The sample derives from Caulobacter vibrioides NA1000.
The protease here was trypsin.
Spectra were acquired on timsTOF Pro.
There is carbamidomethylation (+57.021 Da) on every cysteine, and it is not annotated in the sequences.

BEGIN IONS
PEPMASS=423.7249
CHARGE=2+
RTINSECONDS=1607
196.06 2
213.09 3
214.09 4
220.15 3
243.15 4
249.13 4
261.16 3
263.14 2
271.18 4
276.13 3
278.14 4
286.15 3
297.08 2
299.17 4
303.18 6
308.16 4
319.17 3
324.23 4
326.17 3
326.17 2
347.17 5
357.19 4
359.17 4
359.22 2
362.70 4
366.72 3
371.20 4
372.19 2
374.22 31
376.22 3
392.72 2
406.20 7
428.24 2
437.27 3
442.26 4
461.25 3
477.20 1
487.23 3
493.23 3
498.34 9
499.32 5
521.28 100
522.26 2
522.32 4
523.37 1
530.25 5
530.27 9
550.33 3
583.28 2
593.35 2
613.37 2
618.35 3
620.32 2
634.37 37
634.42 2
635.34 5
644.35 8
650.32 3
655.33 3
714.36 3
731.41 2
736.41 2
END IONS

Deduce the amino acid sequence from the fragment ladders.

Converting the precursor at m/z 423.7249 (2+) to neutral mass gives 845.435 Da.

The y-ion series, read from the C-terminus, with a start of 19.018 (water plus a proton):
y? 303.18: +284.16 = possibly Q + R (order not shown)
y? 374.22: +71.04 = A
y? 521.28: +147.06 = F
y? 634.37: +113.09 = L/I
y? 731.41: +97.04 = P
From the last y ion to the intact peptide (MH+): 115.03 = D

Take a proton (1.007) as the start and read the b series from the N-terminus:
b2 213.09: +212.08 = possibly D + P (order not shown)
b3 326.17: +113.08 = L/I

From these steps alone: DPLFA(284.16 Da). Mass does not tell L from I, so L stands for either.

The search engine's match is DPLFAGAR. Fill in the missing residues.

GAR accounts for the 284.16 gap (calc. 284.160).
Peptide mass: 845.440 Da (calculated).

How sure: 99%
Marked peaks: 213.09 -> b2, 276.13 -> int FAG, 286.15 -> y3-17, 303.18 -> y3, 308.16 -> b3-18, 326.17 -> b3, 347.17 -> int FAGA, 357.19 -> y4-17, 374.22 -> y4, 521.28 -> y5, 583.28 -> b6-18, 634.37 -> y6, 731.41 -> y7